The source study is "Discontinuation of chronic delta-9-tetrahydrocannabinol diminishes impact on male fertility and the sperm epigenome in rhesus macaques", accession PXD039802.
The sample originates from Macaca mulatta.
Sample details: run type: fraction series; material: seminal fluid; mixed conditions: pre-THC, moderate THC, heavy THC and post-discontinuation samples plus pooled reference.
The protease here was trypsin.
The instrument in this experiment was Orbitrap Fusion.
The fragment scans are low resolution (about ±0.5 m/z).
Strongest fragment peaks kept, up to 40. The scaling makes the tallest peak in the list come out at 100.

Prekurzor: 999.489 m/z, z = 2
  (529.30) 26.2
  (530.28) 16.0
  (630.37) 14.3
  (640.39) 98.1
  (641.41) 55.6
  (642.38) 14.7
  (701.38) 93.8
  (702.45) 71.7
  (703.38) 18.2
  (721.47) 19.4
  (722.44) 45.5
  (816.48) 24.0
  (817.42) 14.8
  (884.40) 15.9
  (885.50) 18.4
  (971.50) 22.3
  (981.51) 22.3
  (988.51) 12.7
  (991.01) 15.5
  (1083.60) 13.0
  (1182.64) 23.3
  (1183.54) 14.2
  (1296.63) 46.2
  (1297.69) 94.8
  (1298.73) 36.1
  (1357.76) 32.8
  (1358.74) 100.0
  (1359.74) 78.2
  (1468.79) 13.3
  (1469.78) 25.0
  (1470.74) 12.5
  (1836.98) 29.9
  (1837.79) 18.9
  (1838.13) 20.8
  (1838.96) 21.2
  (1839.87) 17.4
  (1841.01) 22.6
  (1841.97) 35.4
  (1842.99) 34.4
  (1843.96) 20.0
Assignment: no confident match